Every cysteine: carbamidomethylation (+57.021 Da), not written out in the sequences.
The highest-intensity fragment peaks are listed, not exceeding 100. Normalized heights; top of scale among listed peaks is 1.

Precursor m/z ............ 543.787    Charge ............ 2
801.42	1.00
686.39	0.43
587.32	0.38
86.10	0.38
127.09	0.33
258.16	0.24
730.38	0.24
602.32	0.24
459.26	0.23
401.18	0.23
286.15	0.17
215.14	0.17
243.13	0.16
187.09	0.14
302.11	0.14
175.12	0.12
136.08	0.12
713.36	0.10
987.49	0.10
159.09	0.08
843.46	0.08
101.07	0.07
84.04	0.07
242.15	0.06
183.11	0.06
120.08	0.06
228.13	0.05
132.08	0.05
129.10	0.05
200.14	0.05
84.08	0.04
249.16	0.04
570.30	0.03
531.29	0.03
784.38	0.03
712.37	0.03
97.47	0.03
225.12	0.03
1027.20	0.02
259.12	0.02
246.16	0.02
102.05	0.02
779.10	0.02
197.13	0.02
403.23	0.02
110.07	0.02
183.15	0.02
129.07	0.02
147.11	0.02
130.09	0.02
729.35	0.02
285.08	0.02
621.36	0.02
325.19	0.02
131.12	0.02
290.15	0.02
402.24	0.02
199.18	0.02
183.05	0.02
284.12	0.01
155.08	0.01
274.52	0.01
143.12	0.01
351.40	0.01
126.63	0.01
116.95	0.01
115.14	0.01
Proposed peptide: VWDVQGGVAR
Probability correct: 99%
Mods: none | Molecular formula: C48H75N15O14 | Calculated monoisotopic mass: 1085.5618 Da | Bonds covered: 8 of 9 | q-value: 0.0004 | Species: Paramecium tetraurelia | Precursor neutral mass: 1085.559 Da | Order not shown by the fragments: G7-V8
Fragment matches: {"801.42": "y8+", "686.39": "y7+", "587.32": "y6+", "258.16": "a2+", "459.26": "y5+", "401.18": "b3+", "286.15": "b2+", "302.11": "int WD", "175.12": "y1+", "987.49": "y9+", "159.09": "immonium W", "101.07": "immonium Q", "84.04": "immonium Q-NH3", "228.13": "int VQ", "200.14": "int VQ-CO", "570.30": "y6-NH3+", "784.38": "y8-NH3+", "246.16": "y2+", "402.24": "y4+"}

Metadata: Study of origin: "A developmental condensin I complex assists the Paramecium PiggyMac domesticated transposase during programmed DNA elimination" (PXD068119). Derived from Paramecium tetraurelia. The enzyme used for digestion was trypsin. The mass spectrometer used for acquisition was timsTOF Pro 2.